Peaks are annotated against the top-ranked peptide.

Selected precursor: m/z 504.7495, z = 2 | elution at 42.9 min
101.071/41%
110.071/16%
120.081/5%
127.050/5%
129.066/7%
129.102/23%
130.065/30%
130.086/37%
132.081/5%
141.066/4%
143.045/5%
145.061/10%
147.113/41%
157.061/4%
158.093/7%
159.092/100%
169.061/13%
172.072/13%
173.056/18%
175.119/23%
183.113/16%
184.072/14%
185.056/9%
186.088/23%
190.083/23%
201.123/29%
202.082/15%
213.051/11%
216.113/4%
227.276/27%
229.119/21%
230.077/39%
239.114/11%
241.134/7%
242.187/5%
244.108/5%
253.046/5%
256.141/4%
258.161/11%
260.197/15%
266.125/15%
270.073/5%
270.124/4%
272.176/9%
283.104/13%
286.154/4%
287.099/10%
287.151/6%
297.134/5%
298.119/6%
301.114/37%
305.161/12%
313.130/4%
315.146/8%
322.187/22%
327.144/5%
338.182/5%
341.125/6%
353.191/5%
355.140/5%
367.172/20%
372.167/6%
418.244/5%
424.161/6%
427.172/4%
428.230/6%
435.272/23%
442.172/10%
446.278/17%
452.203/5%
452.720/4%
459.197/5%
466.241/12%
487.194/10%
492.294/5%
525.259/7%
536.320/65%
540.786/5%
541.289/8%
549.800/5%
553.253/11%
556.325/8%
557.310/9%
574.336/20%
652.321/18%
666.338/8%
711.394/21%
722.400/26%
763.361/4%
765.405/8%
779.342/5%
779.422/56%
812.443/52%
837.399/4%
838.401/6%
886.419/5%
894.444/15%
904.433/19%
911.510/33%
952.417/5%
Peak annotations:
- 175.119: y_1 +R
- 322.187: y_2 +F
- 435.272: y_3 +I
- 536.320: y_4 +T
- 722.400: y_5 +W
- 779.422: y_6 +G
- 894.444: y_7 +D
- 230.077: b_2 +ND
- 287.099: b_3 +G
- 158.093: y_1-NH3
- 305.161: y_2-NH3
- 418.244: y_3-NH3
- 353.191: y_5-NH3^2+
- 213.051: b_2-NH3
- 270.073: b_3-NH3
- 202.082: a_2
- 120.081: imm(F)
- 159.092: imm(W)
Candidate: NDGWTIFR (very high)
Mods: none; Calculated monoisotopic mass: 1007.4825 Da; Explained intensity: 31%; Bond coverage: 7 of 7; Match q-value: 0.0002; Termini: one end was not made by the enzyme

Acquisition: Protein digestion was performed with trypsin. Fragmentation technique: HCD.